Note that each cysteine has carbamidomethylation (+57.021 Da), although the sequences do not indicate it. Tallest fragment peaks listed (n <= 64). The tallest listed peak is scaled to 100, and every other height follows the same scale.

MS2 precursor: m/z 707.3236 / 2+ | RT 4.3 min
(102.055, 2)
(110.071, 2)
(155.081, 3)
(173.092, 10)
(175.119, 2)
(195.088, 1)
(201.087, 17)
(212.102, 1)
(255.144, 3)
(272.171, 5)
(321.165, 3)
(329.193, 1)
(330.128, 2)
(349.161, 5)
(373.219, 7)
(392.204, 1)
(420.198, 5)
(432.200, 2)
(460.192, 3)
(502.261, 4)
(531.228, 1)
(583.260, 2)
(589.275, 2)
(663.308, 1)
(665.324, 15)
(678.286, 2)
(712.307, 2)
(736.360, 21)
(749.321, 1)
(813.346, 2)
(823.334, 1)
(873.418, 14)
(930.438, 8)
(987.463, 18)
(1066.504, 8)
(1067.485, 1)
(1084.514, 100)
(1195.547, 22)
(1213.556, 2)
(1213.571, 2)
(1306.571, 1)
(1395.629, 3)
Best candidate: AEEPGGHAYETPR [0.99]
PTMs: none
Error: +0.4 ppm
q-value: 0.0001
Stretches of unproven order: A1-E2
Explained peaks:
102.055: immonium E
110.071: immonium H
155.081: int(PG)
173.092: a2+
175.119: y1+
195.088: int(GH)
201.087: b2+
212.102: int(PGG)
255.144: y2-NH3+
272.171: y2+
330.128: b3+
349.161: int(PGGH)
373.219: y3+
420.198: int(PGGHA)
502.261: y4+
583.260: int(PGGHAY)
665.324: y5+
678.286: b7+
736.360: y6+
749.321: b8+
873.418: y7+
930.438: y8+
987.463: y9+
1066.504: y10-H2O+
1067.485: y10-NH3+
1084.514: y10+
1195.547: y11-H2O+
1213.556: y11+

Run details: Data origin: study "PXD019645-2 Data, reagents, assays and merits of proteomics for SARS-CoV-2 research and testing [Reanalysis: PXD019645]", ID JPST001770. Peptides were generated by digestion with trypsin. The data come from Orbitrap Fusion Lumos.